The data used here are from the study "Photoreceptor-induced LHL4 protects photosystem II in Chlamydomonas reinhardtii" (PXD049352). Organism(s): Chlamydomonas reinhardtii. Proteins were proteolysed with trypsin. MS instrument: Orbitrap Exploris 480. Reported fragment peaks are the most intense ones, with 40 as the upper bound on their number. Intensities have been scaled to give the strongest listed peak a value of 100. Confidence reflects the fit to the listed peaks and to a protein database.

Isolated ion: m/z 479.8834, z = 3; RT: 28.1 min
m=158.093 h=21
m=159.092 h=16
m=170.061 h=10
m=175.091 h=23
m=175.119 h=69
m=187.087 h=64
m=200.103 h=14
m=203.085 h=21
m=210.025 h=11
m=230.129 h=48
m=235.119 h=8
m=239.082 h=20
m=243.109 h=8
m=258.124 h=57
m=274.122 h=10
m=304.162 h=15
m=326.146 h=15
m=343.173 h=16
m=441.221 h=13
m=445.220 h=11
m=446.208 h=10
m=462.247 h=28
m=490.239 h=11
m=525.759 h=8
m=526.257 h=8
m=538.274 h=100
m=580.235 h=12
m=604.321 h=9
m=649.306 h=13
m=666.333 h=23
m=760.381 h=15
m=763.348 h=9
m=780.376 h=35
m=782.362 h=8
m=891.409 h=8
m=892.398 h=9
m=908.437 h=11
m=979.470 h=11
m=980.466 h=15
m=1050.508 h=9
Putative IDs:
#1 AWM[Oxidation]AAQD[Dehydrated]QPHER [85%]
Monoisotopic mass: 1436.6255 Da
Precursor mass error: +2.0 ppm
Share of listed intensity explained: 52%
Bond coverage: 8 of 11
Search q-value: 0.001
Source protein: Photosystem II D2 protein (psbD, P06007)
Taxon: Chlamydomonas reinhardtii
Neutral mass: 1436.628 Da
Peak identities: 158.093 -> y_1-NH3, 159.092 -> imm. W, 175.119 -> y_1, 200.103 -> internal AQ, 230.129 -> a_2, 235.119 -> internal PH, 258.124 -> b_2, 304.162 -> y_2, 441.221 -> y_3, 446.208 -> y_7 2+, 538.274 -> y_4, 649.306 -> y_5-NH3, 666.333 -> y_5, 763.348 -> y_6, 891.409 -> y_7